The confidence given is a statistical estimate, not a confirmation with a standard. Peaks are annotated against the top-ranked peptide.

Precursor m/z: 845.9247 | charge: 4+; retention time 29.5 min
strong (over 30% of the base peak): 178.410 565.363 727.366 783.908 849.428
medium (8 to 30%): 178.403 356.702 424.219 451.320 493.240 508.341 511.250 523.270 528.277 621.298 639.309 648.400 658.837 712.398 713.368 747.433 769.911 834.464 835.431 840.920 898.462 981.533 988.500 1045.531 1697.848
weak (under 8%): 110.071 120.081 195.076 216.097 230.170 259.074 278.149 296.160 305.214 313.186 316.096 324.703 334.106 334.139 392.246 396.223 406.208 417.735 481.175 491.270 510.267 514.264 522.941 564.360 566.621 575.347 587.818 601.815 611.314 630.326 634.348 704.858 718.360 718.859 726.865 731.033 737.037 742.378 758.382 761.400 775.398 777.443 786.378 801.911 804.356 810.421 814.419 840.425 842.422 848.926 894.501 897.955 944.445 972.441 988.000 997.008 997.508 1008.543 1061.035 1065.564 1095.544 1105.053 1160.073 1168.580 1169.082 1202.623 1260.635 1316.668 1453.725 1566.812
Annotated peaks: 849.428 b13++, 565.363 y3+, 727.366 b11++, 783.908 b12++, 898.462 y6+, 834.464 y6-CH4SO+, 508.341 y2+, 712.398 y4+, 648.400 y4-CH4SO+, 451.320 y1+, 639.309 internal-PPTQSQ, 424.219 internal-PPTQ, 1697.848 b13+, 356.702 y4++, 981.533 y7-CH4SO+, 523.270 y7++, 840.920 b13-NH3++, 658.837 b10++, 1045.531 y7+, 747.433 b4+, 511.250 internal-PPTQS, 988.500 b16-NH3++, 1202.623 b8+, 634.348 b3+, 1065.564 b7+, 840.425 b13-H2O++, 324.703 y4-CH4SO++, 1008.543 b6+, 120.081 F immonium, 894.501 b5+, 897.955 b14++, 296.160 internal-PPT, 1169.082 b19++ M+1, 1453.725 b11+, 810.421 y13-CH4SO++, 305.214 tag ion, 777.443 y5-CH4SO+, 278.149 internal-PPT-H2O, 997.508 b16++ M+1, 1566.812 b12+, 334.106 internal-GEM[Oxidation], 842.422 y13++, 1095.544 b18-H2O++, 775.398 b12-NH3++, 334.139 internal-FGE, 718.859 b11-NH3++, 988.000 b16-H2O++, 491.270 y7-CH4SO++, 1061.035 b17++, 216.097 internal-QS, 1168.580 b19++, 566.621 b13+++, 601.815 b8++, 1316.668 b10+, 316.096 internal-GEM[Oxidation]-H2O, 630.326 b9++, 481.175 internal-FGEM[Oxidation], 110.071 H immonium, 997.008 b16++, 392.246 b1+, 522.941 b12+++, 514.264 y7-H2O++, 1160.073 b19-NH3++, 718.360 b11-H2O++
Interpretation: [TMTpro]-SNQLFNGHGGHIMPPTQSQFGEM[Oxidation]GGK[TMTpro] - 0.99
Mods: a TMTpro tag on the N-terminus, oxidation on M23 and a TMTpro tag on K26; Elemental formula: C134[13C]14H228N38[15N]4O44S2; Explained intensity: 76%; Backbone bonds with an ion: 21 of 25; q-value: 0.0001; Neutral mass: 3379.670 Da; Stretches of unproven order: N2-Q3, P15-T16, S18-Q19, G21-E22

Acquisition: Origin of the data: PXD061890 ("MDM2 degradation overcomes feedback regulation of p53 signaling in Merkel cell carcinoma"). The sample was sourced from Homo sapiens. Proteins were digested with trypsin. Mass spectrometer Orbitrap Fusion Lumos, fragmentation HCD.